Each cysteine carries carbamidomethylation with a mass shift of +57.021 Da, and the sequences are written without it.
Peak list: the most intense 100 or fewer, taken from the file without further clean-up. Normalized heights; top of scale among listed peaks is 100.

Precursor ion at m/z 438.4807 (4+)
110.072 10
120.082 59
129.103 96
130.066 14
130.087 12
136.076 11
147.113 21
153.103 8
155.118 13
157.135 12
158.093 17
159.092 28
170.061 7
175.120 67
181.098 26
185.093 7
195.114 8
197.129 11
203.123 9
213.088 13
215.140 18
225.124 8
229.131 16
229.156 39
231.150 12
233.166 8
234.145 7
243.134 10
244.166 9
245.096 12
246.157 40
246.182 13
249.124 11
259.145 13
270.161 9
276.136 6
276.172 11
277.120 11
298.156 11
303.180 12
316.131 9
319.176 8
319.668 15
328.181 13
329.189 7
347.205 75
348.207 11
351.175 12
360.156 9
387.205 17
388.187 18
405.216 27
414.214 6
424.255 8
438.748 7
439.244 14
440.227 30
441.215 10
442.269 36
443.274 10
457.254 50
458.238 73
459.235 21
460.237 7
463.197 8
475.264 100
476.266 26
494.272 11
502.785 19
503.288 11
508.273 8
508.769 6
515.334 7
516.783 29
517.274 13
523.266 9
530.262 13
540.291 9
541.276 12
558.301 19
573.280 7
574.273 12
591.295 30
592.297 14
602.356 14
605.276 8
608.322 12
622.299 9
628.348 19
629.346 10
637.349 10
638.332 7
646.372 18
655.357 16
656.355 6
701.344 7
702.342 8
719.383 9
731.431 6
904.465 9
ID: KFEWKELAPM[Oxidation]QTAR [0.99]
PTMs: oxidation on M10
Formula: C79H123N21O22S
Intensity explained: 55%
Cleavages seen: 10 of 13
Protein match: Kelch-like protein 40 (KLHL40, Q2TBA0)
Location: 487-500
Species: Homo sapiens
Precursor neutral mass: 1749.894 Da
Peak assignments: 120.08: Imm-F, 158.09: y1-NH3+, 159.09: Imm-W, 175.12: y1+, 215.14: int(EL-CO), 225.12: int(EL-H2O), 229.13: y2-NH3+, 243.13: int(EL), 245.10: int(PM[Oxidation]), 246.16: y2+, 249.12: int(FE-CO), 259.15: b2-NH3+, 276.17: b2+, 277.12: int(FE), 316.13: int(EW), 347.21: y3+, 348.21: y3+ 13C, 351.18: y6-H2O++, 387.21: b3-H2O+, 388.19: b3-NH3+, 405.22: b3+, 442.27: int(KELA), 443.27: int(KELA) 13C, 457.25: y4-H2O+, 458.24: y4-NH3+, 463.20: int(FEW), 475.26: y4+, 476.27: y4+ 13C, 508.27: b8-NH3++, 516.78: b8++, 558.30: y5-CH4SO+, 573.28: b4-H2O+, 574.27: b4-NH3+, 591.30: b4+, 592.30: b4+ 13C, 605.28: y5-NH3+, 622.30: y5+, 655.36: y6-CH4SO+, 656.36: y6-CH4SO+ 13C, 701.34: y6-H2O+, 719.38: b5+

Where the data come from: Sample origin: Homo sapiens. The protease used was trypsin. Precursors were fragmented using HCD.